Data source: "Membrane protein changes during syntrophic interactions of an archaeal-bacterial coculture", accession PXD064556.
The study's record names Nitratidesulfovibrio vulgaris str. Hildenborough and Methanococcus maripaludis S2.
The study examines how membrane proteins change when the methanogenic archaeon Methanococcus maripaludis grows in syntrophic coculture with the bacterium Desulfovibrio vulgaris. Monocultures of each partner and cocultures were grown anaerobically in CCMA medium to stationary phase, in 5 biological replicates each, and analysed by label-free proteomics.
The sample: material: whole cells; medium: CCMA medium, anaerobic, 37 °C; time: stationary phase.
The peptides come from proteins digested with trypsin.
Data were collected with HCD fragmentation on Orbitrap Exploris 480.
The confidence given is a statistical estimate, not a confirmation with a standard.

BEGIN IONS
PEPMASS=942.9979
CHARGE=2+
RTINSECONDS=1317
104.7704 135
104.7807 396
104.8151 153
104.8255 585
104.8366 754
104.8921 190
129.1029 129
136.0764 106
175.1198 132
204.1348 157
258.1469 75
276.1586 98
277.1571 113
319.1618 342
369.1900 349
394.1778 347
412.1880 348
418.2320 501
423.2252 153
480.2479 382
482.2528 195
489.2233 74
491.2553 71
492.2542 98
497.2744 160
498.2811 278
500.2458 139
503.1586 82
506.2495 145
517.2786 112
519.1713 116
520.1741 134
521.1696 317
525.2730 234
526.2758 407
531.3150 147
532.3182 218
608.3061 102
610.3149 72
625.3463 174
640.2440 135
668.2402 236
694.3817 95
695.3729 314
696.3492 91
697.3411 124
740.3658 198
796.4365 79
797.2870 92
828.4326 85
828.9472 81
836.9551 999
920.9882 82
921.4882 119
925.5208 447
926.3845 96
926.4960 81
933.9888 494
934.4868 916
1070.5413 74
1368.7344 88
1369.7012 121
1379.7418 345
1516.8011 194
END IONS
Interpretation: PDRHPIVSGVFYPGTSR
Reliability: 0.99
Competing matches: none close
PTMs: none
Chemical formula: C85H129N25O24
Share of listed intensity explained: 29%
Bond coverage: 7 of 16
Order not shown by the fragments: P1-D2, P5-V7, G9-Y12, P13-S16
Peaks accounted for: 136.0764 immonium Y, 175.1198 y1, 369.1900 b3, 489.2233 b4-NH3, 492.2542 y9++, 500.2458 y5-NH3, 506.2495 b4, 517.2786 y5, 836.9551 y15++, 933.9888 precursor-H2O++, 934.4868 precursor-NH3++, 1070.5413 y10, 1379.7418 y13, 1516.8011 y14